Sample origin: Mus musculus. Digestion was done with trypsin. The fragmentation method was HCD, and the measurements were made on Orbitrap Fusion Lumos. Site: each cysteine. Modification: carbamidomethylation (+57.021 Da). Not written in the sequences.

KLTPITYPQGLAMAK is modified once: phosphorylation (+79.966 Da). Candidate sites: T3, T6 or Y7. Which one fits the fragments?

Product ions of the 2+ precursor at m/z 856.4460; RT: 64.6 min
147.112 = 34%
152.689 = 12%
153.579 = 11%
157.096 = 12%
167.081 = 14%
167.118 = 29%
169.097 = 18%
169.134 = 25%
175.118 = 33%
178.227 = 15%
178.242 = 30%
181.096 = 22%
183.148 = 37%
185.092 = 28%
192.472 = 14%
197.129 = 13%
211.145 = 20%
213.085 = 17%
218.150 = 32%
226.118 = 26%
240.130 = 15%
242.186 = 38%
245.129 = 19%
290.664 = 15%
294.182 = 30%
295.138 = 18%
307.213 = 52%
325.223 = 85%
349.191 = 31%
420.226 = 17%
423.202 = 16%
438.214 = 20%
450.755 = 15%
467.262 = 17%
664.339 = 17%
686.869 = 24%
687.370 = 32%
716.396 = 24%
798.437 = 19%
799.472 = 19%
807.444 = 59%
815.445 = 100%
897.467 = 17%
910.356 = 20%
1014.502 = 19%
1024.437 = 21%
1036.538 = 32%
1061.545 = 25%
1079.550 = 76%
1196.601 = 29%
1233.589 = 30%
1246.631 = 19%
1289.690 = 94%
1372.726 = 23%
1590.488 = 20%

The site that agrees with b3 at 423.202, y10 at 1079.550 and y12 at 1289.690 is T3 and not T6. For b3 at 423.202, y10 at 1079.550 and y12 at 1289.690, T3 gives a match and placement on Y7 gives none. Site = T3; peptide = KLT[Phospho]PITYPQGLAMAK.

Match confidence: 0.98
Explained peaks:
ion	m/z
y1	147.11
internal PI-CO	183.15
internal PI	211.15
y2	218.15
internal PQ	226.12
b2	242.19
b3-H3PO4	325.22
y3	349.19
y4	420.23
b3	423.20
internal PQGLA	467.26
y13-H3PO4++	686.87
y13-H3PO4++ 13C	687.37
b7-H3PO4	799.47
y8	815.45
y10-H2O	1061.55
y10	1079.55
y12	1289.69
y13-H3PO4	1372.73